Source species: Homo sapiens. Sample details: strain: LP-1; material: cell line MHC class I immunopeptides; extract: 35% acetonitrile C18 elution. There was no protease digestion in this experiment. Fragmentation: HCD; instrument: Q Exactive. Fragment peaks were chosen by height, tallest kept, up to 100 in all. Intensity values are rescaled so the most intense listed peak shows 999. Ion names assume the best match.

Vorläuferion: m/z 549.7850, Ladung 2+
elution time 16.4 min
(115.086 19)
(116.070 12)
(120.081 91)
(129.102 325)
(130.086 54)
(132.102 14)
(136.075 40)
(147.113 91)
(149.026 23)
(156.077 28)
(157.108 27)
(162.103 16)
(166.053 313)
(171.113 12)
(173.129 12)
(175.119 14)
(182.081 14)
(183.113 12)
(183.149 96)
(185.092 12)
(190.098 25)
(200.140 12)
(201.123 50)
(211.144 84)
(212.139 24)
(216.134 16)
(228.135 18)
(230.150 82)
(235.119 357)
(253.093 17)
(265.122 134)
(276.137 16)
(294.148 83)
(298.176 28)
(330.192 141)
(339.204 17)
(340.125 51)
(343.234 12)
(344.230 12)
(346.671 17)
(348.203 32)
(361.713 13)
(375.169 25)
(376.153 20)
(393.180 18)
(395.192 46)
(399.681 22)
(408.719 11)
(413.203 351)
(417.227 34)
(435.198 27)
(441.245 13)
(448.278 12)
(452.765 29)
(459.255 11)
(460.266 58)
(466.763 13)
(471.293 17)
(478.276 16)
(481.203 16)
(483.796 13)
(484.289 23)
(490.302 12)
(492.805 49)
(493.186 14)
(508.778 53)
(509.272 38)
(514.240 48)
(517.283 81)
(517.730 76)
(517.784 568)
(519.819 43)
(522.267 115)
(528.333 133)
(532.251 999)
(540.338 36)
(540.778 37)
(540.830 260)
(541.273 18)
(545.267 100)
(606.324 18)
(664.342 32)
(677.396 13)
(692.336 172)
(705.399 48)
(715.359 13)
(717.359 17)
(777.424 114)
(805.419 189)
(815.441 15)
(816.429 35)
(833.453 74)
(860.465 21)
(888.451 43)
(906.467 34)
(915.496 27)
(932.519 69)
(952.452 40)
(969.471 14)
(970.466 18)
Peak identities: [(147.11, "y1"), (294.15, "y2"), (545.27, "b5"), (692.34, "b6"), (346.67, "b6^2"), (805.42, "b7"), (952.45, "b8"), (129.10, "y1-18"), (130.09, "y1-17"), (230.15, "y2-64"), (276.14, "y2-18"), (343.23, "y3-64"), (490.30, "y4-64"), (888.45, "b8-64"), (664.34, "a6"), (777.42, "a7"), (517.78, "parent-64^2"), (540.78, "parent-18^2"), (541.27, "parent-17^2"), (120.08, "immonium F")]
Possible sequences: {"RTSAEFLM[Oxidation]K": "90%"}
Formula: C47H79N13O15S; Error: +1.4 ppm; Share of listed intensity explained: 30%; Bonds covered: 4 of 8; Observed mass: 1097.555 Da; Residues the ladder does not order: R1-E5